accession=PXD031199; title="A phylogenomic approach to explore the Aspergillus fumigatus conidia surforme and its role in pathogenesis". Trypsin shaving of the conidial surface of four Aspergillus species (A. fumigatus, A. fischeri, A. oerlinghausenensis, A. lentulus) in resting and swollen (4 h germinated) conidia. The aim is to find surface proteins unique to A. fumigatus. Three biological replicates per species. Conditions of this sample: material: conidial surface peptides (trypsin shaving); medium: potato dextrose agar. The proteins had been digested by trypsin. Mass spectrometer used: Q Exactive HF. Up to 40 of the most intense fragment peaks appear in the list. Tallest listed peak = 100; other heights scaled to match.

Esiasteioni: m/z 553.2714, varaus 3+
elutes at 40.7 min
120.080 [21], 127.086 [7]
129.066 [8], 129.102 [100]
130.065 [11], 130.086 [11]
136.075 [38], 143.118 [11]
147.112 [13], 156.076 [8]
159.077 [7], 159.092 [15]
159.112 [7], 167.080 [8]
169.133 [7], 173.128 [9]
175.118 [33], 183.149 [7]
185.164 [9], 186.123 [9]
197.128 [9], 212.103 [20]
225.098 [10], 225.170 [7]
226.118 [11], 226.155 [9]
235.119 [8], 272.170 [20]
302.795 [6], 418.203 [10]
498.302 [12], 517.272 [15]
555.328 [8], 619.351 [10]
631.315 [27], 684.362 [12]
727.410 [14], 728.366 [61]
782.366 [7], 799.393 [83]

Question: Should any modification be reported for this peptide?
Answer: No, none to report.

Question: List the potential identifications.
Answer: RIVEGEDMPNVNER (near certain)

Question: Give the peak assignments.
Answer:
127.09  b2-NH3++
175.12  y1
418.20  y3
498.30  b4
517.27  y4
555.33  b5
631.32  y5
684.36  b6
728.37  y6
782.37  b7-NH3
799.39  b7

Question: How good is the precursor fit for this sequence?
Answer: By calculation the m/z is 553.2703, which means an error of +2.0 ppm.